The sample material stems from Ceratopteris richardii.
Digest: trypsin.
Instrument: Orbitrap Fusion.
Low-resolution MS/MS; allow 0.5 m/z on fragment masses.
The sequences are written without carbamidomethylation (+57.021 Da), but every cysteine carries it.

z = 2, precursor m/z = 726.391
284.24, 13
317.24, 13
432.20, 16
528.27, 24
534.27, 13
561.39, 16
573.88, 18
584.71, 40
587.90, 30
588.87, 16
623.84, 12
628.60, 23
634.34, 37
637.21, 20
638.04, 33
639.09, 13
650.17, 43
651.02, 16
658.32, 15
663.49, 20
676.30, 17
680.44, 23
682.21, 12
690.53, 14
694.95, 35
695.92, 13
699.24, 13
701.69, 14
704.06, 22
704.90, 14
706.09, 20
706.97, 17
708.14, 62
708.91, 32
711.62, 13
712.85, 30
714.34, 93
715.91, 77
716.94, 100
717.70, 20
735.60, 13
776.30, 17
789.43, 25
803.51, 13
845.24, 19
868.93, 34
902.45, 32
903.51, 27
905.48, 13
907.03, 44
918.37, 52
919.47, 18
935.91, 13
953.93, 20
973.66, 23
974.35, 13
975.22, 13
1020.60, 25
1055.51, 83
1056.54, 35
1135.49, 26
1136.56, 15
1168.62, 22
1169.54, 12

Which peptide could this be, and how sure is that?
1. ALVIHELEDDLGK (confident)

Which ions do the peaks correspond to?
prec-H2O²⁺ = 716.94, y_9 = 1055.51, y_8 = 918.37, y_10²⁺ = 584.71, y_11²⁺ = 634.34, y_9 isotope = 1056.54, b_10 = 1135.49, b_9 = 1020.60, y_7 = 789.43, y_9²⁺ = 528.27, y_10 = 1168.62, b_6 = 663.49, y_8 isotope = 919.47, y_6 = 676.30, b_7 = 776.30, y_4 = 432.20, y_6-H2O = 658.32, b_10 isotope = 1136.56, y_3 = 317.24, b_3 = 284.24, b_8 = 905.48, b_5 = 534.27, y_10 isotope = 1169.54